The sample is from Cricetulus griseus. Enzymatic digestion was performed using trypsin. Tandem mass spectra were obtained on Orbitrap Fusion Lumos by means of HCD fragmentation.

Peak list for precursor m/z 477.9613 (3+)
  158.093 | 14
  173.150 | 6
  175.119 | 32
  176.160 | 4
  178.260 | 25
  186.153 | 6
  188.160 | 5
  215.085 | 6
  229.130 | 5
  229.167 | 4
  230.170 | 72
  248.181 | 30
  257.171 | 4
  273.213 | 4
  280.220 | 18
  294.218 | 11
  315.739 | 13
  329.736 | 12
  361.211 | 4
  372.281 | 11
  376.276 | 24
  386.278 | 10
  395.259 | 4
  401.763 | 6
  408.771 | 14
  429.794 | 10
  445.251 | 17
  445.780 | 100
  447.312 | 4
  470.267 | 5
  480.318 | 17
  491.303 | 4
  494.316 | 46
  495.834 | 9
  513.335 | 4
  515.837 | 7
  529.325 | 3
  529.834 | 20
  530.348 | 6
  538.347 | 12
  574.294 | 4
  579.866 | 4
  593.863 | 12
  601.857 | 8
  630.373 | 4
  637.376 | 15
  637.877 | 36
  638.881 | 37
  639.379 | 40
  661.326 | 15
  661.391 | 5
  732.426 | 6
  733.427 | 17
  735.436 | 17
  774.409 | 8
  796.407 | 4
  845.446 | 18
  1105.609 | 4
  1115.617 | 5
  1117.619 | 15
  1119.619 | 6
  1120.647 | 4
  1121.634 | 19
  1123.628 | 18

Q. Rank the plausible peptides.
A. [TMT6plex]-K[TMT6plex]ALSEAQAR
Match confidence: high, 99%

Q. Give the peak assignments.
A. y1-NH3 at 158.093, y1 at 175.119, y2-NH3 at 229.130, whole tag at 230.170, b1^2+ at 294.218, b2^2+ at 329.736, b3^2+ at 386.278, b4^2+ at 429.794, y4 at 445.251, b5^2+ at 494.316, b6^2+ at 529.834, y5 at 574.294, b7^2+ at 593.863, y6 at 661.326, y7 at 774.409, y8 at 845.446

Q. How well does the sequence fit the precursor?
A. The error is +0.7 ppm, given a calculated m/z of 477.9610.

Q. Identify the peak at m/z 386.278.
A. Peak m/z 386.278 -> b3^2+: the first 3 residues (KAL), charge 2+.